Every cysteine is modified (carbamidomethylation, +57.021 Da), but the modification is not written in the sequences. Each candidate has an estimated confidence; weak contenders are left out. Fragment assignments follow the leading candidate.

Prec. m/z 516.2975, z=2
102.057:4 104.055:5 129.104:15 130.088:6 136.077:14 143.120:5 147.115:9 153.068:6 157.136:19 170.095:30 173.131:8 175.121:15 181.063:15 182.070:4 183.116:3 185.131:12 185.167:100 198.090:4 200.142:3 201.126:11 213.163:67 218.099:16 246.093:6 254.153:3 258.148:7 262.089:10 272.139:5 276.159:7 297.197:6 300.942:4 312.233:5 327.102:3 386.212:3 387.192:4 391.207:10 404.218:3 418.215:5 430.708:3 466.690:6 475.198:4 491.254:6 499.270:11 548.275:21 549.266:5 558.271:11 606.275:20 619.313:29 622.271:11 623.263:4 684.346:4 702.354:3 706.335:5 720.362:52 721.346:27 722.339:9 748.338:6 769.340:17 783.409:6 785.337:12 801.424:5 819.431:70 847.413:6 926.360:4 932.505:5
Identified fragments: 147.115 y1 +K | 276.159 y2 +E | 404.218 y3 +Q | 491.254 y4 +S | 548.275 y5 +G | 619.313 y6 +A | 720.362 y7 +T | 819.431 y8 +V | 213.163 b2 +VI | 312.233 b3 +V | 129.104 y1-H2O | 130.088 y1-NH3 | 258.148 y2-H2O | 386.212 y3-H2O | 387.192 y3-NH3 | 702.354 y7-H2O | 801.424 y8-H2O | 185.167 a2 | 173.131 VT-CO internal | 183.116 VT-H2O internal | 201.126 VT internal | 102.057 E immonium
Best match: VIVTAGSQEK [0.99]
Modifications: none
Formula: C44H78N12O16
Calculated mass: 1030.5659 Da
Error: +14.1 ppm
Protein's organism: Carnobacterium maltaromaticum

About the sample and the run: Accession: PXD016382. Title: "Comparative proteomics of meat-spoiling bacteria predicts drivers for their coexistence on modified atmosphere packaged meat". For digestion, trypsin was used. Run on Q Exactive HF-X, fragmented with HCD.